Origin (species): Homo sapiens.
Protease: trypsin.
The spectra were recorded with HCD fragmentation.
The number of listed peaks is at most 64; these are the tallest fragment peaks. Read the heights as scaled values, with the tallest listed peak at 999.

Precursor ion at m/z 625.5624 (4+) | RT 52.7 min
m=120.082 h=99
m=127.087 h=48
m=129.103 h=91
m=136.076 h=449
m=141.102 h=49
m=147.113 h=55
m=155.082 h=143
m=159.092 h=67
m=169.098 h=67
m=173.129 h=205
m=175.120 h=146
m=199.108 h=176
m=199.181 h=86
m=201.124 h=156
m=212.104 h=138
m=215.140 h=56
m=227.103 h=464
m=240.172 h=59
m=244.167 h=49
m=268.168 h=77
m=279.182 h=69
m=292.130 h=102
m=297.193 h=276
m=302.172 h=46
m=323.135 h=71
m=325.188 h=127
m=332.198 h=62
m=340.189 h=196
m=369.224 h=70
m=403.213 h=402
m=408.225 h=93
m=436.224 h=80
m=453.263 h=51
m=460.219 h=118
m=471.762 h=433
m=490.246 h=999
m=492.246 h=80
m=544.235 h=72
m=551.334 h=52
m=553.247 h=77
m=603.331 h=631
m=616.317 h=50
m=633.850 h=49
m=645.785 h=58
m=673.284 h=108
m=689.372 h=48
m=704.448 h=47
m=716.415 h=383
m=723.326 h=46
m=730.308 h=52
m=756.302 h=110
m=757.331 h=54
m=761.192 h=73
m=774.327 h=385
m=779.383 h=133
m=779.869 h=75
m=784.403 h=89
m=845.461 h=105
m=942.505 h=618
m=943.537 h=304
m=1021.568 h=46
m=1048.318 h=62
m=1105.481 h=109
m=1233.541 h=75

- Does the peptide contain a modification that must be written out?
  None.

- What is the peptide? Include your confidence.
    EREEETPAYQGPGIPELLSPMR (confidence 99%)

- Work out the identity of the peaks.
  127.087,internal GP-CO
136.076,imm(Y)
141.102,internal PA-CO
155.082,internal GP
169.098,internal PA
173.129,internal LS-CO
175.120,y1+
199.108,internal TP
201.124,internal LS
212.104,internal GPG
227.103,internal PE
268.168,internal PGI
292.130,internal YQ
302.172,y5++
325.188,internal GPGI
340.189,internal IPE
403.213,y3+
460.219,internal PAYQ
471.762,y8++
490.246,y4+
544.235,b4+
553.247,b9++
603.331,y5+
633.850,y12++
645.785,b11++
673.284,b5+
689.372,y13-NH3++
716.415,y6+
774.327,b6+
845.461,y7+
942.505,y8+
1105.481,b9+
1233.541,b10+

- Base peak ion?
  Peak at m/z 490.246, assigned y4+: the last 4 residues (SPMR), charge 1+.

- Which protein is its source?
  Protein OS-9 (OS9, Q13438), residues 85 to 106.